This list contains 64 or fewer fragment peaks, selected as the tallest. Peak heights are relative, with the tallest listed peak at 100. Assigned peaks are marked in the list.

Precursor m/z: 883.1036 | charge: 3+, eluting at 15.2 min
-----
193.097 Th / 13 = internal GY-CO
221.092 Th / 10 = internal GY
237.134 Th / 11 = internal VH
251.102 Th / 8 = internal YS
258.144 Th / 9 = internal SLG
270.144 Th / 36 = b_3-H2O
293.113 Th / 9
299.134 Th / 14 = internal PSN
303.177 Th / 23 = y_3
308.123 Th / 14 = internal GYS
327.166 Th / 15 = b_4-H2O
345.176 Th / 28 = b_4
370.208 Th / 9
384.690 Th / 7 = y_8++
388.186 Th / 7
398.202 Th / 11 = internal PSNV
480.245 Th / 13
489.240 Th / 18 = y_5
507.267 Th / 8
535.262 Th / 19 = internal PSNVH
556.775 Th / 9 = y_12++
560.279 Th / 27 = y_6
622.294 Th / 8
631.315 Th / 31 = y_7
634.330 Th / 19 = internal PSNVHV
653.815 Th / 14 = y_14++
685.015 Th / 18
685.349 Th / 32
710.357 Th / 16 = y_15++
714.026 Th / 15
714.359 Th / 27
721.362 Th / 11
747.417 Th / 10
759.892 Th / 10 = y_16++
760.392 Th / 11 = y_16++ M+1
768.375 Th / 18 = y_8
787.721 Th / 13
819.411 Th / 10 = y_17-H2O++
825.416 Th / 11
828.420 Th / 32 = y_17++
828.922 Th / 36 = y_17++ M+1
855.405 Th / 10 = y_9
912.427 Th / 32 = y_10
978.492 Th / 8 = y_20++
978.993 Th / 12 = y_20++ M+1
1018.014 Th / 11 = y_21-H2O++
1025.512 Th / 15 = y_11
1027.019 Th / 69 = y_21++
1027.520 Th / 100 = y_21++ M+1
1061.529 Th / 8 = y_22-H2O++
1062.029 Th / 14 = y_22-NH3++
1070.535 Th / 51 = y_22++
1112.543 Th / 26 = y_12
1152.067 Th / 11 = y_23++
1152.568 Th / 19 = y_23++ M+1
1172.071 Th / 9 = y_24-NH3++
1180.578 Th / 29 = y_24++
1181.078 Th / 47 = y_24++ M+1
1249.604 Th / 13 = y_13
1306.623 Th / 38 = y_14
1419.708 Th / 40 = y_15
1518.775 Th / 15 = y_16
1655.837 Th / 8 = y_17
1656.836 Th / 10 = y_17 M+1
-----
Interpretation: SSLGYSPSNVHVIGHSLGSHAAGEAGR
Estimated probability: 99%
Next best: none
Modified residues: none
Chemical formula: C112H175N37O38
Theoretical neutral mass: 2646.2899 Da
Backbone bonds with an ion: 19 of 26
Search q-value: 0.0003

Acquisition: Proteins were subjected to digestion with trypsin. The mass spectrometer used was Q Exactive, with HCD as the fragmentation method.